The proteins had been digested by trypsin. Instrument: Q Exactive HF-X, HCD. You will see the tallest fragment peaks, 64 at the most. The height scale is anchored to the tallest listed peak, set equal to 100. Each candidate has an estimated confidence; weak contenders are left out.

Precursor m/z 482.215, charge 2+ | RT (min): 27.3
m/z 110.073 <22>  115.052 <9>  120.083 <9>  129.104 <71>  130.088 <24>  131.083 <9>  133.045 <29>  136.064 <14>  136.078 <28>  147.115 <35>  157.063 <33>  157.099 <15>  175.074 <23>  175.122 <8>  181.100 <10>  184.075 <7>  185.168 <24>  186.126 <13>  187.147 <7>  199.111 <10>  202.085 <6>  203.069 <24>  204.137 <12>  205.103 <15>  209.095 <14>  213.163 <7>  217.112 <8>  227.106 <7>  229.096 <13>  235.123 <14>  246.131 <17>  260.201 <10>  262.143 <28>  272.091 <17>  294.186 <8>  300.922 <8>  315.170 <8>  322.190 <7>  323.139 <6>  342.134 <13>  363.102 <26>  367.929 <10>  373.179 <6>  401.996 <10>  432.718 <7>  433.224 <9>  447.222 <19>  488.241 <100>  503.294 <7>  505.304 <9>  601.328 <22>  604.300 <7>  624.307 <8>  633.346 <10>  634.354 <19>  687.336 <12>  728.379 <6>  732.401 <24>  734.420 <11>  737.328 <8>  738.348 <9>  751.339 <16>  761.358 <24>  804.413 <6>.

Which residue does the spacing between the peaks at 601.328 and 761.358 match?
The distance between the peaks is 160.030, which fits the residue mass of cysteine (C) with carbamidomethylation, 160.031.

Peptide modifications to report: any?
Yes, it bears carbamidomethylation on C3.

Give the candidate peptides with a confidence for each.
SDC[Carbamidomethyl]LPEDK
Posterior probability: 99%

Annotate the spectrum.
y1-H2O = 129.104; y1-NH3 = 130.088; imm. C(cam) = 133.045; y1 = 147.115; a2 = 175.074; b2 = 203.069; y2 = 262.143; int. PED = 342.134; b3 = 363.102; y3-H2O = 373.179; y4 = 488.241; y5 = 601.328; y6 = 761.358

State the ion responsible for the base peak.
For m/z 488.241, the assignment is y4: the last 4 residues (PEDK), charge 1+.

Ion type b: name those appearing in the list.
b2 and b3.

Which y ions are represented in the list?
y1, y2, y4, y5 and y6.

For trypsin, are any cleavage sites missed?
No site was missed.